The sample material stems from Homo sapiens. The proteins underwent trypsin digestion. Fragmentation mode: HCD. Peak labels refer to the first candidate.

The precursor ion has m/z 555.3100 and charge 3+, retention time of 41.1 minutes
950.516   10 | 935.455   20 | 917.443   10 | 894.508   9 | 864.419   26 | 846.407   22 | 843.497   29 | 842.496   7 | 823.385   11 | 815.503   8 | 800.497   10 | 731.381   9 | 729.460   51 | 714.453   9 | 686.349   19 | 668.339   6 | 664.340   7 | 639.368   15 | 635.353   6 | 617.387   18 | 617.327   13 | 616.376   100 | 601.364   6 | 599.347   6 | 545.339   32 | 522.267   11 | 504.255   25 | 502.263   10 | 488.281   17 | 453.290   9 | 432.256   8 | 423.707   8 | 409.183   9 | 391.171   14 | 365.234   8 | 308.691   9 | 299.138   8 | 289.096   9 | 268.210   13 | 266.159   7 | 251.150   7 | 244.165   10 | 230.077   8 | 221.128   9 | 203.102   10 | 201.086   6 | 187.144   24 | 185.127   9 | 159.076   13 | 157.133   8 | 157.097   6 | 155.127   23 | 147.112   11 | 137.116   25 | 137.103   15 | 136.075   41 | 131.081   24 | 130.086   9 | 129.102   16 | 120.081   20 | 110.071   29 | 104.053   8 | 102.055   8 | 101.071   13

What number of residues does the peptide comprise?
The peptide has 15 residues.

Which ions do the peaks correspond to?
y1+	147.11
y3+	432.26
y4+	545.34
y5+	616.38
y5++	308.69
y6+	729.46
y6++	365.23
y7+	800.50
b2+	201.09
b4+	409.18
b5+	522.27
b6+	635.35
b8+	864.42
b9+	935.46
y1-H2O+	129.10
y1-NH3+	130.09
y5-NH3+	599.35
b4-H2O+	391.17
b5-H2O+	504.26
b7-H2O+	731.38
b8-H2O+	846.41
b8-H2O++	423.71
b9-H2O+	917.44
a1+	102.06
internal AL-CO	157.13
internal AL	185.13
internal ND	230.08
internal HL	251.15
imm(H)	110.07

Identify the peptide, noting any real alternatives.
EAAHLLNDALAIREK (99%)